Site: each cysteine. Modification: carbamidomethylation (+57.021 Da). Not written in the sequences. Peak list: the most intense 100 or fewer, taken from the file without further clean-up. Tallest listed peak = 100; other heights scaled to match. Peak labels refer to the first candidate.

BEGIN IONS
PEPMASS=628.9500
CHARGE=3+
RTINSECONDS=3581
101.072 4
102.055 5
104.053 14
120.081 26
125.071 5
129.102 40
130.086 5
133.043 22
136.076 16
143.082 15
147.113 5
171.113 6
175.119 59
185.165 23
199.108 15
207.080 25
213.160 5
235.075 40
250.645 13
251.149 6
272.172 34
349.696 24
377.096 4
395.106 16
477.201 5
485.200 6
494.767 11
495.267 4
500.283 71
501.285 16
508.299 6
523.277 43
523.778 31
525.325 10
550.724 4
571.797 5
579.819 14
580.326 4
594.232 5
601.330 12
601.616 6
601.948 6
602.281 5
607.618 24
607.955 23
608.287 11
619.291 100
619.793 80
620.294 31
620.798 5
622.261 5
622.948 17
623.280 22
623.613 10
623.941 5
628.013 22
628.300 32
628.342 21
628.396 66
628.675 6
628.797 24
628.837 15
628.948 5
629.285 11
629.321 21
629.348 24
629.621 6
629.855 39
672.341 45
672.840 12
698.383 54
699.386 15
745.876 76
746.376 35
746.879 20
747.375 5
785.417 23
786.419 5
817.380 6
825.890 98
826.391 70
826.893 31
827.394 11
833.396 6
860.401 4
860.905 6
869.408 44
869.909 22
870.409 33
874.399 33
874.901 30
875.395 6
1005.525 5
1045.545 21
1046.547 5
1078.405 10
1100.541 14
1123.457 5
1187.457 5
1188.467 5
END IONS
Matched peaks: 175.119 = y1, 500.283 = y4, 250.645 = y4^2+, 601.330 = y5, 698.383 = y6, 349.696 = y6^2+, 785.417 = y7, 1100.541 = y10, 672.341 = y12^2+, 745.876 = y13^2+, 825.890 = y14^2+, 869.408 = y15^2+, 235.075 = b2, 395.106 = b3, 485.200 = b8^2+, 550.724 = b9^2+, 1187.457 = b10, 594.232 = b10^2+, 817.380 = y14-17^2+, 860.401 = y15-18^2+, 377.096 = b3-18, 207.080 = a2, 607.618 = prec-64^3+, 622.948 = prec-18^3+, 623.280 = prec-17^3+, 628.948 = prec^3+, 171.113 = int PT-28, 199.108 = int PT, 104.053 = Imm-M, 120.081 = Imm-F, 133.043 = Imm-C(cam), 251.149 = y4^2+ 13C, 501.285 = y4 13C, 607.955 = prec-64^3+ 13C, 608.287 = prec-64^3+ 13C2, 623.613 = prec-17^3+ 13C, 629.285 = prec^3+ 13C, 629.621 = prec^3+ 13C2, 672.840 = y12^2+ 13C, 699.386 = y6 13C, 746.376 = y13^2+ 13C, 746.879 = y13^2+ 13C2, 747.375 = y13^2+ 13C3, 786.419 = y7 13C, 826.391 = y14^2+ 13C, 826.893 = y14^2+ 13C2, 827.394 = y14^2+ 13C3, 860.905 = y15-18^2+ 13C, 869.909 = y15^2+ 13C, 870.409 = y15^2+ 13C2, 1188.467 = b10 13C
Putative peptide: M[+15.9949]SCFSRPSMSPTPLDR, secure, 99%
Modified residues: oxidation on M1 | Formula: C77H125N23O26S3 | Explained intensity: 56% | Cleavages seen: 11 of 15 | From protein: Serine/arginine repetitive matrix protein 2 (SRRM2, Q9UQ35) | Location: 2114-2129 | Taxon: Homo sapiens | Neutral mass: 1883.828 Da | Stretches of unproven order: S5-R6, P7-S8, P13-D15

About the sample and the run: Organism(s): Homo sapiens. Conditions of this sample: strain: K562; material: cytoplasmic fraction; extract: total protein; method: nanoLC-MS/MS Q Exactive Plus, data-dependent. Protein cleavage by trypsin. The experiment used HCD for fragmentation.